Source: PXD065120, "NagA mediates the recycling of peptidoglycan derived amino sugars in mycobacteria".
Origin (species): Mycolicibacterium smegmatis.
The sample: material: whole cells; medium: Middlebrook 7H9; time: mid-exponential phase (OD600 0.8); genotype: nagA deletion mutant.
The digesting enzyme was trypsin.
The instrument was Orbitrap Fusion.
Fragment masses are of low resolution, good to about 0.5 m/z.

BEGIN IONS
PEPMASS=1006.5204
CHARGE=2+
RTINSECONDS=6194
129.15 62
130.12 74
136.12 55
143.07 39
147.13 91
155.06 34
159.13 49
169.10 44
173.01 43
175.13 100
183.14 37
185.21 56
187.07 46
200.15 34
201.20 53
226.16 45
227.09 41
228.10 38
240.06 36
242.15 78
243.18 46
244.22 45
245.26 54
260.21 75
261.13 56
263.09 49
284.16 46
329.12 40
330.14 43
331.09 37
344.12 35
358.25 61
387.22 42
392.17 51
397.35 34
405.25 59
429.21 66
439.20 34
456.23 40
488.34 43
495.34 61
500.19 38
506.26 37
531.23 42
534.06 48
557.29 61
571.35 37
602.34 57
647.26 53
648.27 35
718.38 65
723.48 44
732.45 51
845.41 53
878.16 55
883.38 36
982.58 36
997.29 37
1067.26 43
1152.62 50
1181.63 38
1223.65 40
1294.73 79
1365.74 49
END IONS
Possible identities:
  AAFDELAAAGLHLEDLDLK 99%
Theoretical neutral mass: 2011.0262 Da; Bonds covered: 12 of 18; Protein match: Acetate kinase (ackA, A0QQK1); Protein's organism: Mycolicibacterium smegmatis; Order not fixed by the main ion series: F3-D4, E5-L6, G10-L11, E14-D15, L16-D17
Annotated peaks:
- 147.13: y1
- 260.21: y2
- 488.34: y4
- 732.45: y6
- 845.41: y7
- 982.58: y8
- 1152.62: y10
- 1223.65: y11
- 1294.73: y12
- 1365.74: y13
- 143.07: b2
- 405.25: b4
- 647.26: b6
- 718.38: b7
- 129.15: y1-H2O
- 242.15: y2-H2O
- 387.22: b4-H2O
- 997.29: p-H2O++